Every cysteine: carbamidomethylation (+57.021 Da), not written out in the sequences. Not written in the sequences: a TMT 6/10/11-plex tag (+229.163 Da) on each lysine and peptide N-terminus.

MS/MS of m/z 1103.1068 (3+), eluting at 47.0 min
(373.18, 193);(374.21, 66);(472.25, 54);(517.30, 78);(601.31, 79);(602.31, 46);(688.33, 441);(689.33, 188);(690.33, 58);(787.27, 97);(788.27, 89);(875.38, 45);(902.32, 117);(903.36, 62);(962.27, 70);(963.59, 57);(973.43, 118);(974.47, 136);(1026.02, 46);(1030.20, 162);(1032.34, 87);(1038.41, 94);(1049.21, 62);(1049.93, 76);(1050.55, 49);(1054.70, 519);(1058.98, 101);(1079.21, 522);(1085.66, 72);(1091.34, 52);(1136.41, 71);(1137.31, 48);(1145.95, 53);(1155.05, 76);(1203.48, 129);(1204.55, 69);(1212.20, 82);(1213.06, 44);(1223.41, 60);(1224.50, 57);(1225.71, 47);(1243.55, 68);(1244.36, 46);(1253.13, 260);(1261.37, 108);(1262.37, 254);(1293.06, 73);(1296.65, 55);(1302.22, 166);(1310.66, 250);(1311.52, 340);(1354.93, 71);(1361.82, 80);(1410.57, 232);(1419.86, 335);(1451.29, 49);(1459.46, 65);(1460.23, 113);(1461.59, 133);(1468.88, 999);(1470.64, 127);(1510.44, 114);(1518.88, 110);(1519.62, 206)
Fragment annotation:
* 1054.70 = b19-H3PO4(2+)
* 688.33 = y6
* 1419.86 = y13
* 1310.66 = b12 or b23(2+)
* 373.18 = y3
* 689.33 = y6+i
* 1203.48 = b21(2+)
* 973.43 = y9
* 902.32 = y8
* 1518.88 = b27(2+)
* 1261.37 = b23-H3PO4(2+) or b22(2+)
* 787.27 = y7
* 1212.20 = b22-H3PO4(2+)
* 601.31 = y5
* 517.30 = b3
* 1136.41 = b10
* 374.21 = y3+i
* 903.36 = y8+i
* 1223.41 = b11
* 1224.50 = b11+i
* 472.25 = y4
* 1137.31 = b10+i
* 875.38 = b7
Leading candidate: VTSPSSSSSSSSS[+79.9663]DS[+79.9663]ESDDEADVSEVTPR, very low; else VTSPSSSSSSSS[+79.9663]SDS[+79.9663]ESDDEADVSEVTPR, very low; else VTSPSSSSSSS[+79.9663]SSDS[+79.9663]ESDDEADVSEVTPR, very low; else VTSPSSSSSSSSS[+79.9663]DSES[+79.9663]DDEADVSEVTPR, very low
Measured neutral mass: 3306.299 Da

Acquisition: The specimen is from Homo sapiens. Recorded for this sample: strain: HEK293T; material: cells; extract: phosphopeptide enrichment (Fe-NTA); fraction: 2. The protease here was trypsin. Measured on Orbitrap Fusion Lumos (CID). Fragment m/z values are accurate only to about 0.5.